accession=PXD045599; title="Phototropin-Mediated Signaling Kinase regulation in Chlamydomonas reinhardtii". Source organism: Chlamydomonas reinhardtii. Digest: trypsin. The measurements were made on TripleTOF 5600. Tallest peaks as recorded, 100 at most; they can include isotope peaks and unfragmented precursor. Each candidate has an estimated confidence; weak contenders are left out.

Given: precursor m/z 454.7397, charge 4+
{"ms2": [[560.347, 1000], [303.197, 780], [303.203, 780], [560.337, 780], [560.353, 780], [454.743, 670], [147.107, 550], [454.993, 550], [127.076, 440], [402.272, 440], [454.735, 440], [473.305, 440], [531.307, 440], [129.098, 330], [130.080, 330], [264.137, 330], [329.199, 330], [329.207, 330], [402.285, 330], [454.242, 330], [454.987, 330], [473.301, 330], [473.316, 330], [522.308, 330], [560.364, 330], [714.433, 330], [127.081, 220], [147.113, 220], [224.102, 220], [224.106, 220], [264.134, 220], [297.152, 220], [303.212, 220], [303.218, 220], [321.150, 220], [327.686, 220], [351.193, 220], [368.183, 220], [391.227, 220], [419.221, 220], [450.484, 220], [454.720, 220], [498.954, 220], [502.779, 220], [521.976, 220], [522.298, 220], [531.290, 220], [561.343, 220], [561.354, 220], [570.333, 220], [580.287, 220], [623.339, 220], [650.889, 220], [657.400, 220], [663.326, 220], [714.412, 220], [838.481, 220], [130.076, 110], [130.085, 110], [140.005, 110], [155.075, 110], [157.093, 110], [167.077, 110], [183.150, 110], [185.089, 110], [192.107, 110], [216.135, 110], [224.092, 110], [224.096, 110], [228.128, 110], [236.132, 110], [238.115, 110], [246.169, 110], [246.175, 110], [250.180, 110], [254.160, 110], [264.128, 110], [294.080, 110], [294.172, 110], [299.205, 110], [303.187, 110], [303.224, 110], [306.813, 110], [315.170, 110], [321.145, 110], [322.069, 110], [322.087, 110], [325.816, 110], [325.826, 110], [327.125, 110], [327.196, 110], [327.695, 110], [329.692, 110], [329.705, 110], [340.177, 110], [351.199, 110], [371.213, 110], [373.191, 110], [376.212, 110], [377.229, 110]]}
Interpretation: GPS(+79.97)PPHRPPVGPSAVGVK
Certainty: confident
Competing matches: -
Chemical formula: C78H127N24O24P
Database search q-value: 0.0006
Order taken from the database: G1-S3, R7-V10, G16-V17
Matched peaks: 147.11 is y1, 303.20 is y3, 402.27 is y4, 473.31 is y5, 560.34 is y6, 657.40 is y7, 329.20 is y7++, 714.41 is y8, 650.89 is y13++, 498.95 is y15+++, 327.13 is b6++, 368.18 is b10+++, 130.09 is y1-NH3, 224.10 is b3-H3PO4, 321.15 is b4-H3PO4, 502.78 is b10-H3PO4++, 531.29 is b11-H3PO4++, 623.34 is b13-H3PO4++, 294.08 is a3, 450.48 is p-NH3++++, 454.74 is p++++, 454.99 is p++++ isotope